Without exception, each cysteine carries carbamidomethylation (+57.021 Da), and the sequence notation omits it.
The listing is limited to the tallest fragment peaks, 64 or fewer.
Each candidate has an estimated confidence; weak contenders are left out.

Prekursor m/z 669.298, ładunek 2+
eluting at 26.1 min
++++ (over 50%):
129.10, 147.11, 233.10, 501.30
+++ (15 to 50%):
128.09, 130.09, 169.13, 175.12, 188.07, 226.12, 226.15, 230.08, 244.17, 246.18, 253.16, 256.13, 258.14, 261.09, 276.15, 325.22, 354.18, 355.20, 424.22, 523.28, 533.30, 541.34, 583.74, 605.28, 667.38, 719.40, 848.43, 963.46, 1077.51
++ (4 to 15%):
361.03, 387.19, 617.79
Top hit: MENDESVKEEK
Match probability: 0.99
Other candidates: n/a
Theoretical neutral mass: 1336.5817 Da
Backbone bonds with an ion: 7 of 10
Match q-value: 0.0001
Neutral mass: 1336.581 Da
Assigned peaks:
y1: 147.11
y2: 276.15
y4: 533.30
y6: 719.40
y7: 848.43
y8: 963.46
y9: 1077.51
b2: 261.09
y1-H2O: 129.10
y1-NH3: 130.09
y2-H2O: 258.14
y3-H2O: 387.19
a2: 233.10

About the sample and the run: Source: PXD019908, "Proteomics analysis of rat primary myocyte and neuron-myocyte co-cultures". Biological source: Rattus norvegicus. The study asks how sympathetic neurons affect cardiomyocyte network dynamics and conduction, using neonatal rat cardiomyocyte monocultures and sympathetic stellate neuron–cardiomyocyte co-cultures. Label-free proteomics compared co-cultures with myocyte monocultures. Only the co-culture runs are in this set. For digestion, trypsin was used. Recorded on Q Exactive.